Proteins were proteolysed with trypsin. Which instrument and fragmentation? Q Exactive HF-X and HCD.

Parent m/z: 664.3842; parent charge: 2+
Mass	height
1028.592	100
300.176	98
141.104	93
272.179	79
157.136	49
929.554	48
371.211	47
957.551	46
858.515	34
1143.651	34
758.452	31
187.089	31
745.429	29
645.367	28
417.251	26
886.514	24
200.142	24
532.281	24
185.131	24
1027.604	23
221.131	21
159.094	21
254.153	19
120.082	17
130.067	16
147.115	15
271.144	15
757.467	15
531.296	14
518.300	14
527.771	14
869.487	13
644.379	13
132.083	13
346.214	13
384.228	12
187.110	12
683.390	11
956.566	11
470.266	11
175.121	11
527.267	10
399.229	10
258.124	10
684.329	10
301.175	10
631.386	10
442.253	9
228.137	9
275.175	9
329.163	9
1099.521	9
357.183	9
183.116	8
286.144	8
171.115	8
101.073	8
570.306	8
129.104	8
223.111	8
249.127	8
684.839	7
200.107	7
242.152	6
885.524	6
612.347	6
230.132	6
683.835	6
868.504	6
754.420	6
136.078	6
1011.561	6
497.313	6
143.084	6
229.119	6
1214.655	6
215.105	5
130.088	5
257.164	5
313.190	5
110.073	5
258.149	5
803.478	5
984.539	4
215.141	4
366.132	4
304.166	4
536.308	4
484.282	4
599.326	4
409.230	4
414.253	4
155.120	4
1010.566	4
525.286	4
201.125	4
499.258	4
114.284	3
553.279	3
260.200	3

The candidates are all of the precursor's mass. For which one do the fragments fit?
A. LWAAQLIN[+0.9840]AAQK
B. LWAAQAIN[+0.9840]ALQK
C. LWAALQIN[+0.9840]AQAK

The peptide is LWAAQLIN[+0.9840]AAQK (A).

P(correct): 0.98
Fragment matches: 1028.592: y10; 300.176: b2; 272.179: a2; 371.211: b3; 957.551: y9; 758.452: y7; 645.367: y6; 417.251: y4; 886.514: y8; 532.281: y5; 159.094: immonium W; 147.115: y1; 271.144: int AAQ; 869.487: y8-NH3; 346.214: y3; 384.228: int AAQL; 683.390: b6; 470.266: int QLIN[+0.9840]; 442.253: b4; 275.175: y2; 101.073: immonium Q; 570.306: b5; 129.104: y1-H2O; 200.107: int AQ; 242.152: int QL; 1011.561: y10-NH3; 143.084: int AA; 1214.655: y11; 130.088: y1-NH3; 257.164: y2-H2O; 313.190: int AQL; 258.149: y2-NH3; 599.326: y11-NH3++; 414.253: a4; 553.279: b5-NH3